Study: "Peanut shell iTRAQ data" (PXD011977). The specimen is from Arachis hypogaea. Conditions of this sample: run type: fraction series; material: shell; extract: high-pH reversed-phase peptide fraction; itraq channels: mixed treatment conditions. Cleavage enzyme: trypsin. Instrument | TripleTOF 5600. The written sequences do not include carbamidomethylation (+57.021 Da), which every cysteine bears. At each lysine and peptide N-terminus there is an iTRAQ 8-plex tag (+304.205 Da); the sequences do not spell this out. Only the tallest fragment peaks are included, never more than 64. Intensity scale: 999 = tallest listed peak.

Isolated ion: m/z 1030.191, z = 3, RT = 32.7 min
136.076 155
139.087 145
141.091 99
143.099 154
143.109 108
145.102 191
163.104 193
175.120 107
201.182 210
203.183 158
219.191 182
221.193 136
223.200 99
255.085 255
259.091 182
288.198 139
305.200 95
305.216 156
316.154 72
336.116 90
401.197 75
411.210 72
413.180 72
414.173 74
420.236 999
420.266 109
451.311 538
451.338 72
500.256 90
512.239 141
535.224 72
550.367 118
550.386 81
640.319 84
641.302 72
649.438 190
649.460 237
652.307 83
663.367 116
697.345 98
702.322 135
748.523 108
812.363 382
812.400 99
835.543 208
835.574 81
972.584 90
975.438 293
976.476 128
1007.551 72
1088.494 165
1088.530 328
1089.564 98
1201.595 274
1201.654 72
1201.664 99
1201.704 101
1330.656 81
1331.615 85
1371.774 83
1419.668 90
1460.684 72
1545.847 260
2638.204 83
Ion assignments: 136.08 is imm(Y), 259.09 is internal EE, 336.12 is internal YGD, 420.24 is b1+, 451.31 is y1+, 550.39 is y2+, 640.32 is b3+, 649.46 is y3+, 697.35 is b4+, 748.52 is y4+, 812.36 is b5+, 835.54 is y5+, 975.44 is b6+, 1088.53 is b7+, 1201.60 is b8+, 1201.70 is y8+, 1330.66 is b9+, 1371.77 is y10+, 2638.20 is b21+
Hits:
  N[Deamidated]GYGDYLIEEEEGINDHSVVVK: 0.99
Modifications: deamidation on N1 | Molecular formula: C122[13C]14H210N32[15N]2O47 | Theoretical neutral mass: 3087.5498 Da | Share of listed intensity explained: 45% | Order not shown by the fragments: G2-Y3, G13-I14, N15-H17